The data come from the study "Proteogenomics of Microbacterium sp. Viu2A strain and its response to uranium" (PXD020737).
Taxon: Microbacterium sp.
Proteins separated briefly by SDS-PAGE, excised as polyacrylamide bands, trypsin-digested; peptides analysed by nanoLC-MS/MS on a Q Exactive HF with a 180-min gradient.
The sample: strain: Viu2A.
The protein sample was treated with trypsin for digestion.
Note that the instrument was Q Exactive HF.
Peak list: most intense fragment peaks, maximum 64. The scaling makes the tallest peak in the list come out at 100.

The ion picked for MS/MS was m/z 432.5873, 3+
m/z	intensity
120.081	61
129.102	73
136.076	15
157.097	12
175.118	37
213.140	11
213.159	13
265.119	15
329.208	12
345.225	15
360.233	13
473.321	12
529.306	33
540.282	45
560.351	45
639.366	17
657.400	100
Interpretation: KTYFVPSLGRK
Match confidence: 99%
Modifications: none; Precursor error: +0.2 ppm; Bonds covered: 5 of 10; Protein match: 50S ribosomal protein L28 (rpmB, A0ACD4B566); Residues: 36-46; Order not shown by the fragments: K1-F4, G9-K11
Peak assignments:
120.081	imm. F
129.102	y1-H2O
136.076	imm. Y
265.119	int. TY
329.208	y6++
360.233	y3
473.321	y4
540.282	b4
560.351	y5
657.400	y6